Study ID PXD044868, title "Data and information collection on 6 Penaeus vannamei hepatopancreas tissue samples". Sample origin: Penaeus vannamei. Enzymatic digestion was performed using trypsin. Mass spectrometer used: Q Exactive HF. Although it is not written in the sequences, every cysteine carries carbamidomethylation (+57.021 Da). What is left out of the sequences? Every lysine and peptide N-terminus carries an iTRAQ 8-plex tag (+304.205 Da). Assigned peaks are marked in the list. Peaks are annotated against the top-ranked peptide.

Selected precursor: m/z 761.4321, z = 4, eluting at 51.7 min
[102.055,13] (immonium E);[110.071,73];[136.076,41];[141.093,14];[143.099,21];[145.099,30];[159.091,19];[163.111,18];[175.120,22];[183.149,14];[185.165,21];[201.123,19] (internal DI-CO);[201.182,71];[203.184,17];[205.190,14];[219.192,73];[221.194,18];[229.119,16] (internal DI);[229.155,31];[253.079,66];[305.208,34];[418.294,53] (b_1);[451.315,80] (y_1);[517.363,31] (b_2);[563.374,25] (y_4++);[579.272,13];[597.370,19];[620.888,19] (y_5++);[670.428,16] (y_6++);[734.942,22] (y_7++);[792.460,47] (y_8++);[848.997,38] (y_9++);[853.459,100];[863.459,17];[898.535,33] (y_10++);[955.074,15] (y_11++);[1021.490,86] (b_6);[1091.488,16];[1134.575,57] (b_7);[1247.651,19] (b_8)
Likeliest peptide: IVNCDDIIVLDEVDLEKK
Reliability: 0.99
Alternatives: none
Mods: only the fixed ones
Mass error: -3.1 ppm
Matched intensity: 44%
Bond coverage: 12 of 17
Protein match: GOST seven transmembrane domain-containing protein (C7M84_006864, A0A423TE03)
Protein's organism: Penaeus vannamei
Residues whose order the peaks leave open: N3-D6, L15-K17